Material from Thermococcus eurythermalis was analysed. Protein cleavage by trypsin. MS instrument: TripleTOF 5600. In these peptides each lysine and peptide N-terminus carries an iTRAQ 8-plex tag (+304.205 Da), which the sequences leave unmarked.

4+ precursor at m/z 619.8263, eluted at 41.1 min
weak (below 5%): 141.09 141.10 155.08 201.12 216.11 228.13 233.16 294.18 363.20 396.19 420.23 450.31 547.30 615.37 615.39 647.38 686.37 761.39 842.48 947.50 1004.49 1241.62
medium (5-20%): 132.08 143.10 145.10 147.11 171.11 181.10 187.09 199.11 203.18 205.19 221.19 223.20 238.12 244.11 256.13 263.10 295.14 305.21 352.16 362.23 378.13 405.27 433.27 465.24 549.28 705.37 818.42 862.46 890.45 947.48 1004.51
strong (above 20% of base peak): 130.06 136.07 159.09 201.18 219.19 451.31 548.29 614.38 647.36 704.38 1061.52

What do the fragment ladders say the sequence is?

The 4+ precursor at m/z 619.8263 corresponds to a neutral mass of 2475.276 Da.

y ladder, starting at 19.018 for water plus a proton, read from the C-terminus:
y1 451.31: +432.29 = K(+304.21)
y2 614.38: +163.07 = Y
y4 842.48: +228.10 = tentatively D + L/I, or E + V, or M + P, or N + N, order unknown
From the last y ion to the intact peptide (MH+): 1633.80 = an unassigned stretch

b ions, from the N-terminus, starting at a proton (1.007):
b1 362.23: +361.22 = G with the terminal +304.21
b2 433.27: +71.04 = A
b3 548.29: +115.02 = D
b4 647.36: +99.07 = V
b5 704.38: +57.02 = G
b6 890.45: +186.07 = W
b7 947.48: +57.03 = G
b ion 1061.52: +114.04 = tentatively N, or G + G

Joining the ladders at b 1061.52 and y 842.48: 573.29 = an unassigned stretch

From these steps alone: GADVGWG<114.04><573.29><228.10>YK.

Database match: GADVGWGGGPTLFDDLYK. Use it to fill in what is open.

- GG: calculated 114.043, observed 114.04
- PTLFD: calculated 573.280, observed 573.29
- DL: calculated 228.111, observed 228.10
The whole peptide comes to 2475.290 Da, against 2475.276 measured.

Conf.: firm, 99%
Ion assignments: 451.31 [y(1)] | 614.38 [y(2)] | 842.48 [y(4)] | 362.23 [b(1)] | 433.27 [b(2)] | 548.29 [b(3)] | 647.36 [b(4)] | 704.38 [b(5)] | 890.45 [b(6)] | 947.48 [b(7)] | 1061.52 [b(9)] | 686.37 [b(5)-H2O] | 405.27 [a(2)] | 155.08 [internal GP] | 171.11 [internal PT-CO] | 181.10 [internal PT-H2O] | 199.11 [internal PT] | 238.12 [internal GPT-H2O] | 244.11 [internal GW] | 256.13 [internal GPT] | 378.13 [internal FDD] | 136.07 [imm(Y)] | 159.09 [imm(W)] | 305.21 [intact tag]